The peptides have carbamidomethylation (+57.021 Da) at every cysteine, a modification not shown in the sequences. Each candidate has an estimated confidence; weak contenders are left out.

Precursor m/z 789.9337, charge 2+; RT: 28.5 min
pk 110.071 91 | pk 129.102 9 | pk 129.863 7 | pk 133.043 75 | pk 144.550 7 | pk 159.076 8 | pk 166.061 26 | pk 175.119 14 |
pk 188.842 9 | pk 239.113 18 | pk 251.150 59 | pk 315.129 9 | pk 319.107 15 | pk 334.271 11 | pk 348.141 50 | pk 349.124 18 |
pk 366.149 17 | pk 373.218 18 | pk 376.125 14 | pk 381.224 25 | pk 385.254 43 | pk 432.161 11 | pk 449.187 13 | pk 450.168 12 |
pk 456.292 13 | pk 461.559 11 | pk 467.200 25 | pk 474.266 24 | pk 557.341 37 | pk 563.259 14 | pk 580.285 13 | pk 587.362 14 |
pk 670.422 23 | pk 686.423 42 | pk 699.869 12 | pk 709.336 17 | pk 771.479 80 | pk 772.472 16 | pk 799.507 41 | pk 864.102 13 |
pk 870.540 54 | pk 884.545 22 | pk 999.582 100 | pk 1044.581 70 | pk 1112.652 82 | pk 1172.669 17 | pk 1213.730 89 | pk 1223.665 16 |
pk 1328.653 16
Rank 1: NNHTIEALVITPTR
Estimated probability: 0.99
Other contenders: none
Modified residues: none; Molecular formula: C68H115N21O22; Intensity explained: 53%; Cleavages seen: 10 of 13; Species: Helicobacter pylori; Measured neutral mass: 1577.853 Da; Residues whose order the peaks leave open: N1-H3, P12-T13
Peak identities: 999.582 [y9]; 110.071 [immonium H]; 1213.730 [y11]; 1112.652 [y10]; 870.540 [y8]; 348.141 [b3-H2O]; 686.423 [y6]; 799.507 [y7]; 467.200 [b4]; 474.266 [y4]; 239.113 [int(HT)]; 349.124 [b3-NH3]; 373.218 [y3]; 366.149 [b3]; 709.336 [b6]; 563.259 [b5-NH3]; 175.119 [y1]; 587.362 [y5]; 449.187 [b4-H2O]; 580.285 [b5]; 450.168 [b4-NH3]
Further peaks fit a co-eluting peptide: SACSQCITITAPLR, charge 2, m/z 789.39; its peaks: 159.076 [b2]; 319.107 [b3]; 385.254 [y3]; 456.292 [y4]; 557.341 [y5]; 670.422 [y6]; 1044.581 [y9]

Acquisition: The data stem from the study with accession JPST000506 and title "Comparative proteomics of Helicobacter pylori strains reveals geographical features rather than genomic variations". Recorded for this sample: organism: Helicobacter pylori. Digestion enzyme: trypsin.